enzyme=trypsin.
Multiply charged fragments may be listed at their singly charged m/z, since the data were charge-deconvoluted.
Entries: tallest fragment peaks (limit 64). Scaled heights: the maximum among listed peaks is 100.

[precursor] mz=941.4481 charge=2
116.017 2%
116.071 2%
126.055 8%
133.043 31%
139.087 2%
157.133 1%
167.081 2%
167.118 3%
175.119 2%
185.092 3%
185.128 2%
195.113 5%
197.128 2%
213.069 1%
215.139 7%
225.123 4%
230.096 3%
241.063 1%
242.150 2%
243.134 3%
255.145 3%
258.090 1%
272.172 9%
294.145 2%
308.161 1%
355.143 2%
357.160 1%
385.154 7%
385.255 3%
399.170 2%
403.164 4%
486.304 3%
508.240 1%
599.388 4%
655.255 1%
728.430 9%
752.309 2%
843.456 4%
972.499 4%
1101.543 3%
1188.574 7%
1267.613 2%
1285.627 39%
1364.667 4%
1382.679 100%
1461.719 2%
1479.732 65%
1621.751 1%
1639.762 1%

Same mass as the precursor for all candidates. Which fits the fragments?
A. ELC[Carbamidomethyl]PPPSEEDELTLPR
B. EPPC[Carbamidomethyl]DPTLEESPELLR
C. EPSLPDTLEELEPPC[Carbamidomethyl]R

A (ELC[Carbamidomethyl]PPPSEEDELTLPR). Count the b and y ions that match: 16 for A, 3 for B and 1 for C.

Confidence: confident
Assignments: {"y1+": 175.119, "y2+": 272.172, "y3+": 385.255, "y4+": 486.304, "y5+": 599.388, "y6+": 728.430, "y7+": 843.456, "y8+": 972.499, "y9+": 1101.543, "y10+": 1188.574, "y11+": 1285.627, "y12+": 1382.679, "y13+": 1479.732, "y14+": 1639.762, "b2+": 243.134, "b3+": 403.164, "y2-NH3+": 255.145, "y11-H2O+": 1267.613, "y12-H2O+": 1364.667, "y13-H2O+": 1461.719, "y14-H2O+": 1621.751, "b2-H2O+": 225.123, "b3-H2O+": 385.154, "a2+": 215.139, "int PS-H2O": 167.081, "int PP-CO": 167.118, "int PS": 185.092, "int PP": 195.113, "int C[Carbamidomethyl]P-CO": 230.096, "int C[Carbamidomethyl]P": 258.090, "int C[Carbamidomethyl]PP": 355.143, "int PPPSE": 508.240, "int PPSEED": 655.255, "immonium C(cam)": 133.043}